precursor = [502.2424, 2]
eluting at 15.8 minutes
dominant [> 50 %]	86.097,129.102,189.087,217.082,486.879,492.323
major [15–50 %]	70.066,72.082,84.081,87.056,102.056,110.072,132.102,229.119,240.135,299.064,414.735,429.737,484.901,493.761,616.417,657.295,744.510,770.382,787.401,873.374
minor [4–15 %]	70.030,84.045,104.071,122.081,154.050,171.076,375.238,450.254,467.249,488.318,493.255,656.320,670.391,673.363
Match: SENGNQKNL (confidence 0.90)
Elemental formula: C39H66N14O17
Error: -2.8 ppm
Bonds covered: 3 of 8
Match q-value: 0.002
Protein: Hyaluronan mediated motility receptor (HMMR, O75330)
Position in protein: 155-163
Protein's organism: Homo sapiens
Neutral mass: 1002.470 Da
Peaks accounted for: imm(E-H2O) at 84.05, imm(K-NH3) at 84.08, imm(L/I) at 86.10, imm(N) at 87.06, imm(E) at 102.06, y1 at 132.10, a2 at 189.09, b2 at 217.08, y2-NH3 at 229.12, y6 at 673.36, y7-NH3 at 770.38, y7 at 787.40

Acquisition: The sample analysed here came from Homo sapiens. Sample conditions: strain: HMy2.C1R transfected with HLA-B*40:02; material: B lymphoblastoid cells; extract: HLA class I-bound peptides (W6/32 immunoaffinity, acid elution). Peptides analyzed as is, no protease digest. MS2 spectra: HCD, acquired on Q Exactive.